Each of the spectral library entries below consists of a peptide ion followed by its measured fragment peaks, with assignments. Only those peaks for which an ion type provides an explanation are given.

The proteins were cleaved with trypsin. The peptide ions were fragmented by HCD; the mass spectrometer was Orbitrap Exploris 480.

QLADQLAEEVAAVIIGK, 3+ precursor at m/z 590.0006
102.055  425 imm(E), 201.087  182 int AE, 204.134  218 y2,
241.083  94 int EE-H2O, 242.150  164 b2, 259.092  175 int EE,
284.199  78 int AVI, 317.218  285 y3, 330.130  91 int AEE,
341.220  65 int VAAV, 355.235  172 int AAVI, 411.189  86 b4-NH3,
428.216  137 b4, 430.303  286 y4, 529.371  273 y5,
538.265  114 b5-H2O, 539.249  154 b5-NH3, 556.273  339 b5,
600.409  580 y6, 651.349  135 b6-H2O, 652.335  234 b6-NH3,
669.359  287 b6, 671.447  999 y7, 722.383  98 b7-H2O,
723.377  112 b7-NH3, 740.394  222 b7, 770.518  371 y8,
851.431  67 b8-H2O, 869.439  238 b8, 899.558  291 y9,
980.482  101 b9-H2O, 981.463  87 b9-NH3, 998.483  350 b9,
1028.595  173 y10, 1099.632  78 y11
Estimated confidence: 0.99

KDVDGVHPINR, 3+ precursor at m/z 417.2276
110.071  499 imm(H), 175.119  49 y1, 187.108  93 int DV-CO,
215.102  38 int DV, 226.120  31 b2-H2O, 227.104  32 b2-NH3,
244.130  39 b2, 250.153  268 y4²⁺, 289.163  54 y2,
294.155  35 int GVH, 318.683  196 y5²⁺, 367.677  40 b7-NH3²⁺,
376.190  46 b7²⁺, 387.151  70 int DVDG, 396.729  141 y7²⁺,
402.247  89 y3, 411.552  278 p-NH3³⁺, 454.241  115 y8²⁺,
458.224  74 b4, 482.270  54 y4-NH3, 498.221  41 b5-NH3,
499.300  999 y4, 503.776  140 y9²⁺, 515.250  33 b5,
552.281  36 y10-H2O²⁺, 561.289  344 y10²⁺, 586.323  50 a6,
597.289  50 b6-NH3, 614.316  153 b6, 636.358  185 y5,
723.379  32 a7, 751.375  49 b7, 792.454  47 y7,
907.479  78 y8
Estimated confidence: 0.99

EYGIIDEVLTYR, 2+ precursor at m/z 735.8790
136.076  76 imm(Y), 175.120  51 y1, 215.139  27 int LT,
229.119  46 int ID, 265.119  311 a2, 275.103  211 b2-H2O,
293.113  87 b2, 332.124  85 b3-H2O, 338.183  42 y2,
350.135  279 b3, 435.225  103 a4, 439.231  127 y3,
445.209  119 b4-H2O, 457.230  46 int IDEV, 463.223  71 b4,
552.315  156 y4, 558.291  39 b5-H2O, 651.383  128 y5,
780.427  211 y6, 895.453  759 y7, 1008.537  999 y8,
1121.620  65 y9, 1178.644  359 y10
Estimated confidence: 0.99